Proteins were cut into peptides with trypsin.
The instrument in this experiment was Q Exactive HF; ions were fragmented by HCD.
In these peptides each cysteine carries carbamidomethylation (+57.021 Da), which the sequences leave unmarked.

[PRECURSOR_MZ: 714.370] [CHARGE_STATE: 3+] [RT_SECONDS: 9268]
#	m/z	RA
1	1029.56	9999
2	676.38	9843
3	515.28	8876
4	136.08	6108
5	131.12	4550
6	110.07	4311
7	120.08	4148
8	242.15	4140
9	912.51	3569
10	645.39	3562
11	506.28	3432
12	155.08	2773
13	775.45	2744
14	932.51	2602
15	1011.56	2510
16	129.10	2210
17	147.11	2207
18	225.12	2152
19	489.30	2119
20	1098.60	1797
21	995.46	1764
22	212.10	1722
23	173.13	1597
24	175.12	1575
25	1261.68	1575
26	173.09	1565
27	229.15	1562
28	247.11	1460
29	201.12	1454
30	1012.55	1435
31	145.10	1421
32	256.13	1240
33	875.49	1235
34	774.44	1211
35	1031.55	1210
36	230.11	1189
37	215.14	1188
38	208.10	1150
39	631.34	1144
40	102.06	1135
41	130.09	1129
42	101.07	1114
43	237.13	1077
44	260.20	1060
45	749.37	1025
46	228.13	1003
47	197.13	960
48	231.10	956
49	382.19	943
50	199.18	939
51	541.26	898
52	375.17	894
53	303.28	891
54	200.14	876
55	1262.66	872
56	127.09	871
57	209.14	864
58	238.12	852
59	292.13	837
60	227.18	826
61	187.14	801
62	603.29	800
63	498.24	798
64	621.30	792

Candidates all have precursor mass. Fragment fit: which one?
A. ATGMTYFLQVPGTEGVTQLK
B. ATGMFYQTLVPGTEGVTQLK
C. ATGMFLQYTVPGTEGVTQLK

Answer: C

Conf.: 0.99
Peaks accounted for: y1 (147.11); y2 (260.20); y4 (489.30); y6 (645.39); y7 (774.44); y8 (875.49); y9 (932.51); y10 (1029.56); y10++ (515.28); b2 (173.09); b3 (230.11); b6 (621.30); b7 (749.37); y1-H2O (129.10); y1-NH3 (130.09); y10-H2O++ (506.28); b2-H2O (155.08); b3-H2O (212.10); b6-H2O (603.29); b9-H2O (995.46); a2 (145.10); int(TV-CO) (173.13); int(VP) (197.13); int(TV) (201.12); int(TE) (231.10); int(PGT-H2O) (238.12); int(LQ) (242.15); int(PGT) (256.13); int(QY) (292.13); int(PGTEGV) (541.26); Q immonium (101.07); E immonium (102.06); F immonium (120.08); Y immonium (136.08)